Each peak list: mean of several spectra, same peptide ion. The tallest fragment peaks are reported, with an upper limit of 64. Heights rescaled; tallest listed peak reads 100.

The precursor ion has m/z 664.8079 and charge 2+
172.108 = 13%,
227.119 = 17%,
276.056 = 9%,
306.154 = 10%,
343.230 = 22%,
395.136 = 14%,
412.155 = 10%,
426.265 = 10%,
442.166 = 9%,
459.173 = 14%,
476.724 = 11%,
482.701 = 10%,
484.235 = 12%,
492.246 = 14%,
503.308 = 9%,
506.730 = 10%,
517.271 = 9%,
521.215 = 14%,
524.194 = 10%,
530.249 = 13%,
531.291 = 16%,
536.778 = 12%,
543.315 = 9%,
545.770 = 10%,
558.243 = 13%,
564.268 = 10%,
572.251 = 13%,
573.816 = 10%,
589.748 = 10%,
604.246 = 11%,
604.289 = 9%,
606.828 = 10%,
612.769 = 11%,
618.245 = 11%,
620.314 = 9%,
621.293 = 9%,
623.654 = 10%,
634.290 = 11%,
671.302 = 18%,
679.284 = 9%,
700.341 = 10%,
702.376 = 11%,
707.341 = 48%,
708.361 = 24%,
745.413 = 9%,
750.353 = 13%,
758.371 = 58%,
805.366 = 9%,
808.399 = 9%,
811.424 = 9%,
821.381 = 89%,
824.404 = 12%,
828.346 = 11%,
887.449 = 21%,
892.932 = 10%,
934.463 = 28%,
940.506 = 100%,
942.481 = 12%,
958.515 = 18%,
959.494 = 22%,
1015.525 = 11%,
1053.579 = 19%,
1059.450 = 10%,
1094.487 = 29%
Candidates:
* SFC[Carbamidomethyl]LNSQVSMR [0.99]
Molecular formula: C54H89N17O18S2
Order not fixed by the main ion series: V8-S9, M10-R11
Interpreted peaks:
306.154	y2
395.136	b3
492.246	y4
604.246	b5-H2O
612.769	y10-NH3²⁺
620.314	y5
621.293	y10²⁺
707.341	y6
821.381	y7
934.463	y8
1094.487	y9

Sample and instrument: The sample originates from Zea mays. MS2 fragmentation method: CID.